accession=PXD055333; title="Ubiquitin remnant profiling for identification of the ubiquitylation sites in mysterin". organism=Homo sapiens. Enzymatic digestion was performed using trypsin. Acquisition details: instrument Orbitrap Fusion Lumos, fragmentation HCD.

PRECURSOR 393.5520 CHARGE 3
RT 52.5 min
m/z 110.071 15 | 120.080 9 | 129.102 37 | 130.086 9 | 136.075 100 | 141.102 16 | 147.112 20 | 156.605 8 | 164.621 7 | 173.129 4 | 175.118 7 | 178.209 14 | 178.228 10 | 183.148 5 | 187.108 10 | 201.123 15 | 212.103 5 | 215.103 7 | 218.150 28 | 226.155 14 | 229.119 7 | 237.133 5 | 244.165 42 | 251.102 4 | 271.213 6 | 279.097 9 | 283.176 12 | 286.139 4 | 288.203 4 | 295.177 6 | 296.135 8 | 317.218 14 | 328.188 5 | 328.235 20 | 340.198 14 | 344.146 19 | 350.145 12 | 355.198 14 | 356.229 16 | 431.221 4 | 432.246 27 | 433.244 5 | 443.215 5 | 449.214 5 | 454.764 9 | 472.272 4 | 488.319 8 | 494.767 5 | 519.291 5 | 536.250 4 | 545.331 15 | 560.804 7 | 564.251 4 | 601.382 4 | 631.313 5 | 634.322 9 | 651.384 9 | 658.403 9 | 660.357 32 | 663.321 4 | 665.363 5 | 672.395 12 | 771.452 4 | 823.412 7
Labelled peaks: 147.112 -> y1 +K; 218.150 -> y2 +A; 317.218 -> y3 +V; 432.246 -> y4 +D; 545.331 -> y5 +I; 660.357 -> y6 +D; 823.412 -> y7 +Y; 356.229 -> b2 +K[+114.0429]L; 519.291 -> b3 +Y; 634.322 -> b4 +D; 129.102 -> y1-18; 130.086 -> y1-17; 201.123 -> y2-17; 328.235 -> a2; 187.108 -> int. DV-28; 215.103 -> int. DV; 229.119 -> int. DI; 251.102 -> int. YD-28; 279.097 -> int. YD; 286.139 -> int. DVA; 328.188 -> int. IDV; 344.146 -> int. DID; 443.215 -> int. DIDV; 136.075 -> imm(Y)
Peptide: K[+114.0429]LYDIDVAK
Est. probability: 0.99
Alternative assignments: n/a
Mods: a diglycine remnant of ubiquitin on K1; Matched intensity: 55%; Bonds covered: 7 of 8; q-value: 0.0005; Protein's organism: Homo sapiens; Residues the ladder does not order: K1-L2